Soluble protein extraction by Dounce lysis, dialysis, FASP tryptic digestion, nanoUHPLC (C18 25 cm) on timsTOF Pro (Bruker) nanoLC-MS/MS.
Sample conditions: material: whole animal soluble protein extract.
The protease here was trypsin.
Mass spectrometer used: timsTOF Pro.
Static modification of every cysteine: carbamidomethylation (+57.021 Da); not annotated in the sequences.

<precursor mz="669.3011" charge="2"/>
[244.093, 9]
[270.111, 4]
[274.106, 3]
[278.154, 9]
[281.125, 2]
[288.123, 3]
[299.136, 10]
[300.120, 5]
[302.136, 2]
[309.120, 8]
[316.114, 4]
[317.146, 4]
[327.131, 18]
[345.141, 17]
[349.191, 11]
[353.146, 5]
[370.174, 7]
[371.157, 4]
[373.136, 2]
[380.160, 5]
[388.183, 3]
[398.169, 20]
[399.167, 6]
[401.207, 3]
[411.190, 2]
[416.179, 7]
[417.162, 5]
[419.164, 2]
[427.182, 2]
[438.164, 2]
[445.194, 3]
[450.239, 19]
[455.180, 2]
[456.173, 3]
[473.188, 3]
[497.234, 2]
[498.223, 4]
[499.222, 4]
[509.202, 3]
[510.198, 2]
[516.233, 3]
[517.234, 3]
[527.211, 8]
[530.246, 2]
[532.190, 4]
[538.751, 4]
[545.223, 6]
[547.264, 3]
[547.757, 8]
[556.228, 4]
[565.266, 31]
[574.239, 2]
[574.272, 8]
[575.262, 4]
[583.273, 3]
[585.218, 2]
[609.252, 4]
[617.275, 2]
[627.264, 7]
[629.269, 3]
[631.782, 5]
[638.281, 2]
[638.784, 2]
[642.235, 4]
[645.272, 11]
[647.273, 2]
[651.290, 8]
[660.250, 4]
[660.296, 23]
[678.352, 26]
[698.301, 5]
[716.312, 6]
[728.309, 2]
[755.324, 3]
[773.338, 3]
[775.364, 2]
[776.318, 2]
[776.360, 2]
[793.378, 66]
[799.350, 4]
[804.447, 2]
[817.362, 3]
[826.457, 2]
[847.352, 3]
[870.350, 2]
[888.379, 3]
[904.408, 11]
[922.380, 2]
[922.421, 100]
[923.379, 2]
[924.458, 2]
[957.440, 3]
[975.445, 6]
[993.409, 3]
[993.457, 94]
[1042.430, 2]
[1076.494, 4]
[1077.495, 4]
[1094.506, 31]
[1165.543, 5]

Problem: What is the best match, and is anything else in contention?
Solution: GDATAEDIDTAMK
Posterior probability: 99%
Close rivals: none

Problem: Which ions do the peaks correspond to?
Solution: 244.093 = b3, 278.154 = y2, 302.136 = int(TAE), 316.114 = int(AED), 317.146 = a4, 327.131 = b4-18, 345.141 = b4, 349.191 = y3, 388.183 = y7-18^2, 398.169 = b5-18, 401.207 = int(IDTA), 416.179 = b5, 417.162 = int(TAED), 445.194 = int(DIDT), 450.239 = y4, 473.188 = int(EDID), 497.234 = y9^2, 527.211 = b6-18, 538.751 = y10-18^2, 545.223 = b6, 547.757 = y10^2, 565.266 = y5, 574.272 = y11-18^2, 583.273 = y11^2, 631.782 = y12-18^2, 642.235 = b7-18, 660.250 = b7, 660.296 = precursor-18^2, 678.352 = y6, 755.324 = b8-18, 773.338 = b8, 775.364 = y7-18, 793.378 = y7, 870.350 = b9-18, 904.408 = y8-18, 922.421 = y8, 975.445 = y9-18, 993.457 = y9, 1042.430 = b11-18, 1076.494 = y10-18, 1077.495 = y10-18 isotope, 1094.506 = y10, 1165.543 = y11

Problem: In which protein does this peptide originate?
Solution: Hydroxyacyl-coenzyme A dehydrogenase, mitochondrial (EDS130_LOCUS19973, A0A814P6M6, Adineta ricciae), residues 228 to 240; it is shared, with other genes numbering 2.

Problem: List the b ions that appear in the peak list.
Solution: b3, b4, b5, b6, b7 and b8.

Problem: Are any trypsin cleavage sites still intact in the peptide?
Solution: It has none.